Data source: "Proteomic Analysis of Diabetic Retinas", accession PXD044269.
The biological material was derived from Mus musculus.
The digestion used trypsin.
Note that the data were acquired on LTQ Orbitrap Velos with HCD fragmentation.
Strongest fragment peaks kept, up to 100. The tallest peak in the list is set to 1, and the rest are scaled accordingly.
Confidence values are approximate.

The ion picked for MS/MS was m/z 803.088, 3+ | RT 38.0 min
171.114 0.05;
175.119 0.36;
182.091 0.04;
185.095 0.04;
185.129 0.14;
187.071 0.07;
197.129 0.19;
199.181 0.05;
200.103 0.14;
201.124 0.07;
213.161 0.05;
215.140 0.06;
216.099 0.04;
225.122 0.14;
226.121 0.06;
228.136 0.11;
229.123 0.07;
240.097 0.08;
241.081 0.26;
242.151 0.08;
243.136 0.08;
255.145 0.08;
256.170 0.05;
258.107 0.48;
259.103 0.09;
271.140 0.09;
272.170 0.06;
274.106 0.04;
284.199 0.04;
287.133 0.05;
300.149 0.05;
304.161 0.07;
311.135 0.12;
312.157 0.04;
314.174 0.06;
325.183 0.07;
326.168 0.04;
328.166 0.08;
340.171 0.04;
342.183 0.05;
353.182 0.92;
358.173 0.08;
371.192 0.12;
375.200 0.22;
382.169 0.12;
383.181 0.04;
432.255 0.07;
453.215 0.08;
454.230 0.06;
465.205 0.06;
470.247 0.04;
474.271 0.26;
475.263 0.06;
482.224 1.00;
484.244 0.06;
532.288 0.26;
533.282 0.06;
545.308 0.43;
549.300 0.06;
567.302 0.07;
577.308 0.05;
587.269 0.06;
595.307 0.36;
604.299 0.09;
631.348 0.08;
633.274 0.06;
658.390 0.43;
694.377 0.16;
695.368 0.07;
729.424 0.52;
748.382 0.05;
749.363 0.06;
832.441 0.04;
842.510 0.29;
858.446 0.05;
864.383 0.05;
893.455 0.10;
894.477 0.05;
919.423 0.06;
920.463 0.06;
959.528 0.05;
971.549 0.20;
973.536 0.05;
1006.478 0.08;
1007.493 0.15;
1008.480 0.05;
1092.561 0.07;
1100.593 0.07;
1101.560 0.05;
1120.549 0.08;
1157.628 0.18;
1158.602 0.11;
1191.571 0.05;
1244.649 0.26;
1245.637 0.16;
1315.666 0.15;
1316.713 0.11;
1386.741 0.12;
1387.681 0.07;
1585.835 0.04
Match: unidentified
Neutral mass: 2406.242 Da